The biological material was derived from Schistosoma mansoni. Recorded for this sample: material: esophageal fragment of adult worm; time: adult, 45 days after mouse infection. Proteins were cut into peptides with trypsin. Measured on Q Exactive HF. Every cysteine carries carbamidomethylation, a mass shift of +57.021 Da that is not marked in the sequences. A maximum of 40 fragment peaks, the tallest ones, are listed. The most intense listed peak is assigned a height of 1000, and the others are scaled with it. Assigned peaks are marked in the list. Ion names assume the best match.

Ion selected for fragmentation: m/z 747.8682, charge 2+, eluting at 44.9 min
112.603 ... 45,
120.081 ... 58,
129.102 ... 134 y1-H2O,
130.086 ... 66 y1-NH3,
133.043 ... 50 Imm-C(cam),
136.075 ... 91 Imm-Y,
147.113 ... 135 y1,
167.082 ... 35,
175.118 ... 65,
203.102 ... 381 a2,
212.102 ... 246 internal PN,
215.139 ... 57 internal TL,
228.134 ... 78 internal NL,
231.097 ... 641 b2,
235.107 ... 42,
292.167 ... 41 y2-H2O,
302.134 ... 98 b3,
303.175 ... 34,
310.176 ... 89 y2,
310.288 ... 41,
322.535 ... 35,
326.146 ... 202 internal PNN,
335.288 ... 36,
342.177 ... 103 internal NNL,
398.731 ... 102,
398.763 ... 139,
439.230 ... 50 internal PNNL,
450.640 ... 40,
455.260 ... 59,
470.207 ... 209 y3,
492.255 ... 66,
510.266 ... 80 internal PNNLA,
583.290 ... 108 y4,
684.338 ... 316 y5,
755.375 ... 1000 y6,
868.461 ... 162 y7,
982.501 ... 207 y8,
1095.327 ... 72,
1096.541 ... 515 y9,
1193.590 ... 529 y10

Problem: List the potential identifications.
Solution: TEAPNNLATLCYK
Match probability: 0.99

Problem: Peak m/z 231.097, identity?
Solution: Assignment for m/z 231.097: b2, i.e. the first 2 residues (TE), charge 1+.

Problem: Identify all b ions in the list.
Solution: b2 and b3.

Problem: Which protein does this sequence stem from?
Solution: Protein HID1 (A0A5K4EEH2), residues 60 to 72 (not unique: other genes encoding it, 1).

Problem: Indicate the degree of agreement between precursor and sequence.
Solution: By calculation the m/z is 747.8665, which means an error of +2.3 ppm.